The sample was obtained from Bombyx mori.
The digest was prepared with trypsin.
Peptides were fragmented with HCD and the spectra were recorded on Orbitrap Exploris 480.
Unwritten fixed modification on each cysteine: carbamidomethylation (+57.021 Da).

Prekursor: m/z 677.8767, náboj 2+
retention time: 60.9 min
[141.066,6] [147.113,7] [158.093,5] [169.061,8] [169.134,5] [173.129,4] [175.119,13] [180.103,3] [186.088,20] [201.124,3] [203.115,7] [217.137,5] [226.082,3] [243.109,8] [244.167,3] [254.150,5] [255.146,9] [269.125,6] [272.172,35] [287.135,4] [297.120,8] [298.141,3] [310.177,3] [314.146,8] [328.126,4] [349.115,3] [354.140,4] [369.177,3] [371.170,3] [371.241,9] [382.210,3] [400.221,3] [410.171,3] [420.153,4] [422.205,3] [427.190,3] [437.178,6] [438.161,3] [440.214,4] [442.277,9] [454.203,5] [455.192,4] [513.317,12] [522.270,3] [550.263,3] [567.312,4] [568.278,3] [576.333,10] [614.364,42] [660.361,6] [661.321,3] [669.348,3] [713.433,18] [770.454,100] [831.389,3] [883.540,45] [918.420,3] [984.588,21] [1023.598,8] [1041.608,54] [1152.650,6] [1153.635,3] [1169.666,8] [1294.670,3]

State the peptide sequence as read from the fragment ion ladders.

The precursor sits at m/z 677.8767 with charge 2+, so the neutral mass is 1353.739 Da.

Take water plus a proton (19.018) as the start and read the y series from the C-terminus:
y1 175.119: +156.101 = R
y2 272.172: +97.053 = P
y3 371.241: +99.069 = V
y4 442.277: +71.036 = A
y5 513.317: +71.040 = A
y6 614.364: +101.047 = T
y7 713.433: +99.069 = V
y8 770.454: +57.021 = G
y9 883.540: +113.086 = L/I
y10 984.588: +101.048 = T
y11 1041.608: +57.020 = G
y12 1169.666: +128.058 = Q
Step from the final y ion to the whole peptide (MH+): 185.08 = a gap that could be A + N, or G + Q

From a start of one proton (1.007), the b ions read from the N-terminal end:
b2 186.088: +185.081 = a gap that could be A + N, or G + Q
b3 314.146: +128.058 = Q
b4 371.170: +57.024 = G

What the steps support is [gap 185.081]QGTLGVTAAVPR; they leave the rest open. L is written for L/I.

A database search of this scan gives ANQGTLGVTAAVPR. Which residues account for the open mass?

185.081 Da is AN, whose residues add up to 185.080.
Whole peptide: calculated 1353.736 Da, measured 1353.739.

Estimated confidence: 99%
Interpreted peaks:
y1: 175.119
y2: 272.172
y3: 371.241
y4: 442.277
y5: 513.317
y6: 614.364
y7: 713.433
y8: 770.454
y9: 883.540
y10: 984.588
y11: 1041.608
y12: 1169.666
b2: 186.088
b3: 314.146
b4: 371.170
y2-NH3: 255.146
y11-H2O: 1023.598
y12-NH3: 1152.650
y12-H2O 2+: 576.333
b2-NH3: 169.061
b3-NH3: 297.120
b4-NH3: 354.140
b5-H2O: 454.203
b5-NH3: 455.192
b6-NH3: 568.278
a2: 158.093
int VT-CO: 173.129
int VT: 201.124
int NQ: 243.109
int QGT-H2O: 269.125
int QGT: 287.135
int QGTL: 400.221